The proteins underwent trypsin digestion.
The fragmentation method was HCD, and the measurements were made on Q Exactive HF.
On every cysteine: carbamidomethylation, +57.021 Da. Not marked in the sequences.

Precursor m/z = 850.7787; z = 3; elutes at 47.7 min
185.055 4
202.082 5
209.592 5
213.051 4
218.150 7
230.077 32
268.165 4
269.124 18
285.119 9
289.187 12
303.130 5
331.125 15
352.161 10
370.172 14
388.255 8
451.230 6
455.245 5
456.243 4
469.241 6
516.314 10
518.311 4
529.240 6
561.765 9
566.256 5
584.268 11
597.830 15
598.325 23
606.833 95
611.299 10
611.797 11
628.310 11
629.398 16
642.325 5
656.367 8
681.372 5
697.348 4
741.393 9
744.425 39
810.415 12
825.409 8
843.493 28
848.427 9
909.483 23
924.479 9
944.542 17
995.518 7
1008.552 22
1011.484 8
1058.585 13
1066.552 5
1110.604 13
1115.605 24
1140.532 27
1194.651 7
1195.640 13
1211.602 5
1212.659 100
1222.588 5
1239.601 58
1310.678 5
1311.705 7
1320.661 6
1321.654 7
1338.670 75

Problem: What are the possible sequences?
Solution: DNTPAVIHYEVVPGNTVDIQVAAK
Match confidence: high, 99%
Also possible: nothing close

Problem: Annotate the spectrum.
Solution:
y2+: 218.15
y3+: 289.19
y4+: 388.26
y5+: 516.31
y6+: 629.40
y7+: 744.43
y8+: 843.49
y9+: 944.54
y10+: 1058.59
y11+: 1115.61
y12+: 1212.66
y12++: 606.83
y13++: 656.37
y21++: 1110.60
b2+: 230.08
b3+: 331.13
b8+: 848.43
b9+: 1011.48
b10+: 1140.53
b11+: 1239.60
b12+: 1338.67
y12-H2O+: 1194.65
y12-NH3+: 1195.64
y12-H2O++: 597.83
y12-NH3++: 598.33
b2-NH3+: 213.05
b10-H2O++: 561.77
b11-H2O++: 611.30
b11-NH3++: 611.80
b12-H2O+: 1320.66
b12-NH3+: 1321.65
a2+: 202.08
a3+: 303.13
a11+: 1211.60
a12+: 1310.68
int(PAV): 268.17
int(PGN): 269.12
int(PGNT): 370.17
int(VDIQ): 456.24
int(PGNTV): 469.24
int(PAVIH): 518.31
int(HYEV): 529.24
int(PGNTVD): 584.27
int(PAVIHY): 681.37

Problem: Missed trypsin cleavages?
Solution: No missed sites.

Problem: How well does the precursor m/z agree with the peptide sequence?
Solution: The m/z should be 850.7781 in theory, so the error is +0.7 ppm.